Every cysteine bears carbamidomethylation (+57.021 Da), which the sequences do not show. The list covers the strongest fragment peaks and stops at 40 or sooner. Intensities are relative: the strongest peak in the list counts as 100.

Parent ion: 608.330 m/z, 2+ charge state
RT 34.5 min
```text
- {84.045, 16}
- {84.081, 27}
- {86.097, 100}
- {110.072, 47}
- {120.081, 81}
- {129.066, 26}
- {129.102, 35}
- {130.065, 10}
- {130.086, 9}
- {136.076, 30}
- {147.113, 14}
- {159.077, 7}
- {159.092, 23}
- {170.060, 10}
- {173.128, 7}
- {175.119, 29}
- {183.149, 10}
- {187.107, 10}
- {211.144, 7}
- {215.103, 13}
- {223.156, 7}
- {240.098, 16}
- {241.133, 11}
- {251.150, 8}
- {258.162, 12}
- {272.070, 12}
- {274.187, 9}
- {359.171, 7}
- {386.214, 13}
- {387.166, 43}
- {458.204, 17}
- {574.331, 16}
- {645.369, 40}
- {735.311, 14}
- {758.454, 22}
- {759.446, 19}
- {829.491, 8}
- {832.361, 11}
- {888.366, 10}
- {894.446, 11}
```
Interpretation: [Gln->pyro-Glu]-QQFALATQVAR
Match confidence: 99%
Modified residues: cyclisation to pyroglutamate on the N-terminus | Chemical formula: C54H86N16O16 | Intensity explained: 49% | Precursor neutral mass: 1214.645 Da | Residues the ladder does not order: Q1-Q2, T7-A10
Assignments: [(84.045, "a1+"), (86.097, "imm L/I"), (120.081, "imm F"), (175.119, "y1+"), (240.098, "b2+"), (359.171, "a3+"), (387.166, "b3+"), (458.204, "b4+"), (574.331, "y5+"), (645.369, "y6+"), (758.454, "y7+"), (829.491, "y8+")]

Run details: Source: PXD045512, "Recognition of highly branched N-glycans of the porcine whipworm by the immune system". Source organism: Trichuris suis. Proteins were cut into peptides with trypsin. MS instrument: Q Exactive.